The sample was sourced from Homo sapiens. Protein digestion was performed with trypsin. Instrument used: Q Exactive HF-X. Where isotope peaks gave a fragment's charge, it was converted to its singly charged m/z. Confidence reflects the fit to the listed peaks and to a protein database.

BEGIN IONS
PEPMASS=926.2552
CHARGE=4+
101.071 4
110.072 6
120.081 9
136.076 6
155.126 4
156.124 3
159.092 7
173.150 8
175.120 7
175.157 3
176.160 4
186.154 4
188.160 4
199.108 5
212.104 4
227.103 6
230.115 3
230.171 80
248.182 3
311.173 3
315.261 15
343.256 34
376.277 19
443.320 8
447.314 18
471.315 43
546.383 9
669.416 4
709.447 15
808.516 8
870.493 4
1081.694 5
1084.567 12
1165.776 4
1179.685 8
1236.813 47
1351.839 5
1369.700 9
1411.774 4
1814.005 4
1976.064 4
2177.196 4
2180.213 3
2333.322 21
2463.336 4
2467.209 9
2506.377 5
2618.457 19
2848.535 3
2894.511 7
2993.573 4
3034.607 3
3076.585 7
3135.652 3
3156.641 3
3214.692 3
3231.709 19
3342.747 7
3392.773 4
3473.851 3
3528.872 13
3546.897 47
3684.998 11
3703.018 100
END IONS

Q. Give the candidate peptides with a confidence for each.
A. (tmt)-LQPTWNDLGDK(tmt)YNSMEDAK(tmt)VYVAK(tmt) (confidence 99%)

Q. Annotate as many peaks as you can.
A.
tag ion	230.171
y7	1236.813
b2	471.315
b1	343.256
y14	2333.322
y17	2618.457
y1	376.277
y22	3231.709
y2	447.314
y4	709.447
a1	315.261
b7	1084.567
y3	546.383
b10	1369.700
a2	443.320
y5	808.516
y23-NH3	3342.747
b19	2894.511
imm(W)	159.092
imm(Y)	136.076
y8	1351.839
int. PT	199.108
b20	2993.573
y6	1165.776
imm(Q)	101.071
y13	1976.064
b4	669.416
y22-NH3	3214.692
b21	3156.641